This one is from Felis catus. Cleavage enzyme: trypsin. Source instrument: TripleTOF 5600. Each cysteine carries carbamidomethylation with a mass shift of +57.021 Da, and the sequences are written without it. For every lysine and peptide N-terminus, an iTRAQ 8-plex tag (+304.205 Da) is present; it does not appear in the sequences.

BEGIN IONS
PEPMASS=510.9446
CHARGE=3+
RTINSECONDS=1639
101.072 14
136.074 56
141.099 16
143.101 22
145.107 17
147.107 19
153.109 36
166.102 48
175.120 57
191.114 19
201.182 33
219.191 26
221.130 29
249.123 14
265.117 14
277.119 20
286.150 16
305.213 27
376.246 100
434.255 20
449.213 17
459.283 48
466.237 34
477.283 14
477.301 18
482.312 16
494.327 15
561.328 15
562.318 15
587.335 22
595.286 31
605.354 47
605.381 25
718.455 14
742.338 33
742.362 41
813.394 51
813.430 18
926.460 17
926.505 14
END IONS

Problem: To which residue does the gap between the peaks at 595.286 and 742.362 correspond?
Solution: A difference of 147.076 is observed; it matches phenylalanine (F), residue mass 147.068.

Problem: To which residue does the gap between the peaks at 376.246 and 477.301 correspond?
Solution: A residue mass of 101.048, that of threonine (T), matches the observed gap of 101.055.

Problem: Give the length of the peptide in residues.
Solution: The peptide has 10 residues.

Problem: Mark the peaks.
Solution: 101.072 [imm. Q]; 136.074 [imm. Y]; 175.120 [y1]; 249.123 [int(FE-CO)]; 277.119 [int(FE)]; 286.150 [y2-NH3]; 305.213 [tag ion]; 376.246 [b1]; 449.213 [y3-NH3]; 459.283 [b2-H2O]; 466.237 [y3]; 477.301 [b2]; 587.335 [b3-H2O]; 595.286 [y4]; 605.354 [b3]; 742.362 [y5]; 813.394 [y6]; 926.460 [y7]

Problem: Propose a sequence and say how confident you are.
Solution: ATQLAFEYQR (prob. 99%)

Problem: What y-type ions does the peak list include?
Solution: y1, y3, y4, y5, y6 and y7.

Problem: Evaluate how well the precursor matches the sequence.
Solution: Theoretical m/z 510.9454; mass error -1.6 ppm.

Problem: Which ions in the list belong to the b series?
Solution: b1, b2 and b3.